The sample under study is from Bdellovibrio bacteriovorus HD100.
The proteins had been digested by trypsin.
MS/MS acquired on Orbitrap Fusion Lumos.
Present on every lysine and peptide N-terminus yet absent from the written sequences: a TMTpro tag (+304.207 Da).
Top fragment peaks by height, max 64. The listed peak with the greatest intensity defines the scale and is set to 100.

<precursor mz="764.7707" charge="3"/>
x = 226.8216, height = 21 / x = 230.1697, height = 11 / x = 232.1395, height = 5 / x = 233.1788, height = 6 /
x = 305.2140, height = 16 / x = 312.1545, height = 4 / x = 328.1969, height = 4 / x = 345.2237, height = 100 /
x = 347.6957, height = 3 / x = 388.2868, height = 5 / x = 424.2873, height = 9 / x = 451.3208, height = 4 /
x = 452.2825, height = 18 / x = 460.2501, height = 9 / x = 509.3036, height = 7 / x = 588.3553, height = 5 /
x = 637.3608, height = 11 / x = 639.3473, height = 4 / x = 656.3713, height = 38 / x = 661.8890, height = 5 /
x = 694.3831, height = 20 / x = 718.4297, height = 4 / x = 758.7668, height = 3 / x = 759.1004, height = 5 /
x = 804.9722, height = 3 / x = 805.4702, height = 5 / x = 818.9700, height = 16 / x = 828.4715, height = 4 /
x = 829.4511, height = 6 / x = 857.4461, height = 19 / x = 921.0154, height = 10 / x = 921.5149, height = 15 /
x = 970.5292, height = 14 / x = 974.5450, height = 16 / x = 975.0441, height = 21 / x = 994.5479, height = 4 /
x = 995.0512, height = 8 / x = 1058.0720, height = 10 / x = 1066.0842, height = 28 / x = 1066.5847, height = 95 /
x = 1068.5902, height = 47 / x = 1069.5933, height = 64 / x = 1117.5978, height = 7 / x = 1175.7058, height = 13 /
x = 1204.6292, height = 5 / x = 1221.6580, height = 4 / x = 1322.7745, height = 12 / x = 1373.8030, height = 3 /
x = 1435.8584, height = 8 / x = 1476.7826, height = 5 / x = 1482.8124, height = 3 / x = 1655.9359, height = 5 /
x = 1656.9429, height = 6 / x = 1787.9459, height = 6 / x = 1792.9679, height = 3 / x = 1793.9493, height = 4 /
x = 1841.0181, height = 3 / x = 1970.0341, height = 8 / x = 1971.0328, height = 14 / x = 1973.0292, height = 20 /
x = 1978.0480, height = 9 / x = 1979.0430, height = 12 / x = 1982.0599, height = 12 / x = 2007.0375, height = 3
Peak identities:
232.14	y2
345.22	y3
460.25	y4
656.37	y6
1175.71	y8
588.36	y8^2+
1322.77	y9
661.89	y9^2+
1435.86	y10
718.43	y10^2+
1655.94	y12
828.47	y12^2+
1841.02	y14
921.02	y14^2+
452.28	b1
509.30	b2
637.36	b3
694.38	b4
857.45	b5
970.53	b6
1117.60	b7
1204.63	b8
818.97	b9^2+
974.55	b12^2+
328.20	y3-NH3
639.35	y6-NH3
424.29	a1
829.45	a5
758.77	precursor-H2O^3+
759.10	precursor-NH3^3+
312.15	int(PVD)
305.21	tag ion
921.51	y14^2+ 13C
975.04	b12^2+ 13C
1656.94	y12 13C
Ranking: {"FGQGYLFSKPVDLGR": "very high, 99%"}
Error: -0.9 ppm; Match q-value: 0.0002; Protein match: Signal transduction protein (Bd1971, Q6MLN6); Organism: Bdellovibrio bacteriovorus; Order not fixed by the main ion series: P10-V11, G14-R15